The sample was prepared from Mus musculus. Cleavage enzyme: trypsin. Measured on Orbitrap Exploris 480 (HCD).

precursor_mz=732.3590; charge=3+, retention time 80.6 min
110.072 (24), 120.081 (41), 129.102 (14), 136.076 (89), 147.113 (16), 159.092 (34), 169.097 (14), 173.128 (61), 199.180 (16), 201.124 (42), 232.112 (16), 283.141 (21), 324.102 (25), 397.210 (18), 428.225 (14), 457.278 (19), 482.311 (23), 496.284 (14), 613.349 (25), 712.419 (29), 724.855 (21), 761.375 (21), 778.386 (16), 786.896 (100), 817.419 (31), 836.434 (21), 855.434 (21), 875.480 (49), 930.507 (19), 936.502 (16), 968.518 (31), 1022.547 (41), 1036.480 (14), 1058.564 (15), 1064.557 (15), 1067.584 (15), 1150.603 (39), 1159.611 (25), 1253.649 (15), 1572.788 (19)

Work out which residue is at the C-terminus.
K (lysine).

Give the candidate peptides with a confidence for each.
SLYC[Carbamidomethyl]VPANMTQLFLESGHK (0.99)

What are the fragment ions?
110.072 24 immonium H
120.081 41 immonium F
129.102 14 y1-H2O+
136.076 89 immonium Y
147.113 16 y1+
159.092 34 unassigned
169.097 14 int PA
173.128 61 a2+
199.180 16 unassigned
201.124 42 b2+
232.112 16 unassigned
283.141 21 int PAN
324.102 25 int YC[Carbamidomethyl]
397.210 18 unassigned
428.225 14 y4+
457.278 19 unassigned
482.311 23 unassigned
496.284 14 unassigned
613.349 25 unassigned
712.419 29 unassigned
724.855 21 unassigned
761.375 21 unassigned
778.386 16 y14-NH3++
786.896 100 y14++
817.419 31 y7+
836.434 21 y15++
855.434 21 unassigned
875.480 49 unassigned
930.507 19 y8+
936.502 16 unassigned
968.518 31 unassigned
1022.547 41 unassigned
1036.480 14 unassigned
1058.564 15 y9+
1064.557 15 unassigned
1067.584 15 unassigned
1150.603 39 unassigned
1159.611 25 y10+
1253.649 15 unassigned
1572.788 19 y14+

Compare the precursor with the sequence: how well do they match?
The expected m/z is 732.3590, making the error 0.0 ppm.